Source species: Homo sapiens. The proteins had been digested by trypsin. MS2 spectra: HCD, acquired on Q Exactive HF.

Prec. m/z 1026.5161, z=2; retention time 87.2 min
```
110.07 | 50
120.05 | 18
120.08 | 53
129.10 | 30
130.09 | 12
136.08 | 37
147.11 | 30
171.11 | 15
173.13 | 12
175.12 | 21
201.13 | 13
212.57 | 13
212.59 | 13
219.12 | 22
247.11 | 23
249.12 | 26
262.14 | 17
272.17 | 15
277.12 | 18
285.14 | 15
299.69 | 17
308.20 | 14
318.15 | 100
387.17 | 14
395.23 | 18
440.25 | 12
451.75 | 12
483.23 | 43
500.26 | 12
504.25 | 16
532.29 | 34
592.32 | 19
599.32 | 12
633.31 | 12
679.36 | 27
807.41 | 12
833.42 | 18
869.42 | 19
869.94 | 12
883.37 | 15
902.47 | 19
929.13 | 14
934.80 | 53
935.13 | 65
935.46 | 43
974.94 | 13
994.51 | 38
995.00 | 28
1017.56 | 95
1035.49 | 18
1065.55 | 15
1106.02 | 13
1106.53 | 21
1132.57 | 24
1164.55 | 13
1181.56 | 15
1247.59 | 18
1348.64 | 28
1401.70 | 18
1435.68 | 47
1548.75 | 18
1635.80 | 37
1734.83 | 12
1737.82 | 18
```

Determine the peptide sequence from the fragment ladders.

The precursor at m/z 1026.5161, charge 2+, has a neutral mass of 2051.018 Da.

y-ion ladder, read starting at the C-terminus, from H2O plus a proton (19.018):
y1 147.11: +128.09 = K
y3 395.23: +248.12 = a gap that fits F + T (order open)
y4 532.29: +137.06 = H
y5 679.36: +147.07 = F
y6 807.41: +128.05 = Q
y8 1017.56: +210.15 = a gap that fits L/I + P (order open)
y9 1132.57: +115.01 = D
y10 1247.59: +115.02 = D
y11 1348.64: +101.05 = T
y12 1435.68: +87.04 = S
y13 1548.75: +113.07 = L/I
y14 1635.80: +87.05 = S
From: last y ion; to: whole peptide (MH+); difference: 416.22 = a gap that this step does not resolve

b series, read from the N-terminus, starting from a proton (1.007):
b2 171.11: +170.10 = a gap that fits A + V, or G + L/I (order open)
b3 318.15: +147.04 = M(+15.99)
b5 504.25: +186.10 = a gap that fits S + V (order open)

Between the cleavages of b 318.15 and y 1635.80, by the precursor mass: 99.08 = V

Together the steps give [170.10]M(+15.99)VSLSTDD[210.15]QFH[248.12]K, with each open stretch written as its mass. I and L are not distinguished.

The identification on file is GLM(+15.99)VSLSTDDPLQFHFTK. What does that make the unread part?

Gap 170.10 -> GL (170.106)
Gap 210.15 -> PL (210.137)
Gap 248.12 -> FT (248.116)
Calculated mass 2051.003 Da; observed 2051.018 Da.

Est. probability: 99%
Explained peaks: 147.11 is y(1), 395.23 is y(3), 532.29 is y(4), 679.36 is y(5), 807.41 is y(6), 1017.56 is y(8), 1132.57 is y(9), 1247.59 is y(10), 1348.64 is y(11), 1435.68 is y(12), 1548.75 is y(13), 1635.80 is y(14), 171.11 is b(2), 318.15 is b(3), 504.25 is b(5), 129.10 is y(1)-H2O, 130.09 is y(1)-NH3, 440.25 is b(5)-CH4SO, 599.32 is b(6)-H2O, 994.51 is precursor-CH4SO²⁺, 173.13 is int SL-CO, 201.13 is int SL, 219.12 is int M(+15.99)V-CO, 247.11 is int M(+15.99)V, 249.12 is int FT, 285.14 is int FH, 110.07 is imm. H, 120.08 is imm. F